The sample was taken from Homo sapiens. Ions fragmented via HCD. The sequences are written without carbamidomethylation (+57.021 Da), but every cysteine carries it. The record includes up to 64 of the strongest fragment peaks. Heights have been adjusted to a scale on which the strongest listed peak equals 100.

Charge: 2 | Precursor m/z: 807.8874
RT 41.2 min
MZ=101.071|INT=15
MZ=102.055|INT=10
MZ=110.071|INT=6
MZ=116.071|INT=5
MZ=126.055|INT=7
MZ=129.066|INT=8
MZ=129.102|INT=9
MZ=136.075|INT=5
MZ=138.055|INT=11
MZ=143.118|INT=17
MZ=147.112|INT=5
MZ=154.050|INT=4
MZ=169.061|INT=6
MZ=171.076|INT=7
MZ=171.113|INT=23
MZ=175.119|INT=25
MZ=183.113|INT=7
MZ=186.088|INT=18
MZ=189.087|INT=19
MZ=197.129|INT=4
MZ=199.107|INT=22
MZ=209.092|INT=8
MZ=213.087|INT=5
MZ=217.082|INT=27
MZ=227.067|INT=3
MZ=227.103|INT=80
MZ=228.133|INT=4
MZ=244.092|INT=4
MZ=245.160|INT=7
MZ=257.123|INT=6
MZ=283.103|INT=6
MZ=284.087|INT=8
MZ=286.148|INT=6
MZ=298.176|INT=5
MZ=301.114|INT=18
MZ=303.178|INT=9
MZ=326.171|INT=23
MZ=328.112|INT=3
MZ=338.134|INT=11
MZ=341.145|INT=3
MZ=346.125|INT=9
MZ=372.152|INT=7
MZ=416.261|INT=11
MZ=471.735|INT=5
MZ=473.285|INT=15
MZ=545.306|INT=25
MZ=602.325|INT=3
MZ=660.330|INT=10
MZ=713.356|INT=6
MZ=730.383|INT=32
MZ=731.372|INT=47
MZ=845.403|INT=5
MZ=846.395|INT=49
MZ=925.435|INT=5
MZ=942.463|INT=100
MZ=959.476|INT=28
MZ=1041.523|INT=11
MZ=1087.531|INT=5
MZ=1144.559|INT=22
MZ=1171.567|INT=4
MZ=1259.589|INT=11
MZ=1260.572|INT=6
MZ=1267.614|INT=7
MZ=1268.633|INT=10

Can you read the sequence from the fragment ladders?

The precursor at m/z 807.8874 with charge 2+ has a neutral mass of 1613.760 Da.

Starting from water plus a proton (19.018), the y series reads from the C-terminus:
y1 175.119: +156.101 = R
y2 303.178: +128.059 = Q
y3 416.261: +113.083 = L/I
y4 545.306: +129.045 = E
y5 660.330: +115.024 = D
y6 731.372: +71.042 = A
y7 846.395: +115.023 = D
y8 959.476: +113.081 = L/I
y9 1087.531: +128.055 = Q
y10 1144.559: +57.028 = G
y11 1259.589: +115.030 = D
MH+ minus the last y ion: 355.18 = a gap, left open

b-ion series, N-terminus onward, starting at 1.007 (a proton):
b2 171.113: +170.106 = perhaps A + V, or G + L/I (order unknown)
b3 228.133: +57.020 = G

Between the cleavages of b 228.133 and y 1259.589, by the precursor mass: 128.05 = Q

From these steps alone: [170.106]GQDGQLDADELQR. Mass does not tell L from I, so L stands for either.

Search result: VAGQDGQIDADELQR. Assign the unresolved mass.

- VA: calculated 170.106, observed 170.106
Calculated mass 1613.765 Da; observed 1613.760 Da.

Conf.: 99%
Assignments:
101.071: imm(Q)
102.055: imm(E)
129.066: internal-AG
143.118: a(2)
171.113: b(2)
175.119: y(1)
186.088: internal-GQ
228.133: b(3)
244.092: internal-QD
257.123: internal-AGQ
286.148: y(2)-NH3
301.114: internal-GQD
303.178: y(2)
372.152: internal-AGQD
416.261: y(3)
471.735: y(8)-NH3 2+
545.306: y(4)
660.330: y(5)
713.356: y(6)-H2O
731.372: y(6)
846.395: y(7)
942.463: y(8)-NH3
959.476: y(8)
1087.531: y(9)
1144.559: y(10)
1259.589: y(11)